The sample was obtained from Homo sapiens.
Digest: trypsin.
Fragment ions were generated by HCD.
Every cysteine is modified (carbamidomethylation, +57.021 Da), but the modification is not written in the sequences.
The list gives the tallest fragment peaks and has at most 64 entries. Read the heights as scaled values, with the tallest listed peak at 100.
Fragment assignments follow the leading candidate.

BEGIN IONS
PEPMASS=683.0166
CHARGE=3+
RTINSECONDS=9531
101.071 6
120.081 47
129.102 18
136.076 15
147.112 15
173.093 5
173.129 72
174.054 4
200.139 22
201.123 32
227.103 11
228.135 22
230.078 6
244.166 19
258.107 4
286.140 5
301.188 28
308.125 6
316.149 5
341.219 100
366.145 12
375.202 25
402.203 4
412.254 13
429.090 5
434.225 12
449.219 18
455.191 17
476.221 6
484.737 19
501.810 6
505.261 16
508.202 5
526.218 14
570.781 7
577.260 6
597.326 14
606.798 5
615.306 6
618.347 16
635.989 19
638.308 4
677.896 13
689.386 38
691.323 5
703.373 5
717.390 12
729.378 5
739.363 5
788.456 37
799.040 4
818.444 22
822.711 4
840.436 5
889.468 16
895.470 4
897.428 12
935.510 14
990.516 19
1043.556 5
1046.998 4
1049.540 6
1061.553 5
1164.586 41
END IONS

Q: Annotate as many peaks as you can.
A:
101.071 → a1
120.081 → imm F
129.102 → y1-H2O
147.112 → y1
244.166 → y2
258.107 → b2
286.140 → internal GLD
341.219 → y3
412.254 → y4
526.218 → b5-NH3
638.308 → b6-H2O
717.390 → y7
739.363 → b7-H2O
818.444 → y8
889.468 → y9
895.470 → y19 2+
897.428 → b9-H2O
990.516 → y10
1043.556 → y11-H2O
1061.553 → y11

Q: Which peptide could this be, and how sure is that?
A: QEGLDLTGTAATATSFAAPPK
Conf.: near certain

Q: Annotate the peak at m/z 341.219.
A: It is y3 at m/z 341.219: the last 3 residues (PPK), charge 1+.

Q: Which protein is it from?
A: Forkhead box protein P4 (FOXP4, Q8IVH2), residues 247 to 267.

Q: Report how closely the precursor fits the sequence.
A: From the calculated m/z, 683.0163, an error of +0.5 ppm follows.